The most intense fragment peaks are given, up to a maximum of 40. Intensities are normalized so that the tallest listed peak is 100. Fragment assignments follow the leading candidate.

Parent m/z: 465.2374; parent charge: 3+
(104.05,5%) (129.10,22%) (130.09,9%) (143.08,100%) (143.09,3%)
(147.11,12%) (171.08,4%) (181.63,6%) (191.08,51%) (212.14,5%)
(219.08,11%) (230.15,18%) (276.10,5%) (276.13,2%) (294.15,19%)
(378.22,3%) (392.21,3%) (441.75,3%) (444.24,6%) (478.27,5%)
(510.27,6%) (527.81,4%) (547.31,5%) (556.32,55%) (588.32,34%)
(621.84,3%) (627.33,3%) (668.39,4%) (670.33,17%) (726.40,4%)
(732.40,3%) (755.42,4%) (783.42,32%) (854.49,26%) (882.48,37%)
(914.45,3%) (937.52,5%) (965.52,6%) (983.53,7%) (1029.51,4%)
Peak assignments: y1 +K (147.11), y2 +M[+15.9949] (294.15), y6 (732.40), y8 2+ +MR (510.27), y10 2+ +GV (588.32), b2 +SM (219.08), b3 +G (276.10), y1-H2O (129.10), y1-NH3 (130.09), y2-CH4SO (230.15), y8-CH4SO 2+ (478.27), y10-CH4SO 2+ (556.32), a2 (191.08), int(GVMR) (444.24), imm(M) (104.05)
Best hit: SMGVMRPELVM[+15.9949]K, firm, 99%
Modified residues: oxidation on M11; Calculated mass: 1392.6927 Da; Error: -1.7 ppm; Explained intensity: 47%; Backbone bonds with an ion: 6 of 11; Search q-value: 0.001; Precursor neutral mass: 1392.690 Da

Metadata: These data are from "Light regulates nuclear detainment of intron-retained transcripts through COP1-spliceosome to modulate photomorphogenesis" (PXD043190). This one is from Arabidopsis thaliana. The digestion used trypsin. The mass spectrometer used was Orbitrap Fusion, with HCD as the fragmentation method.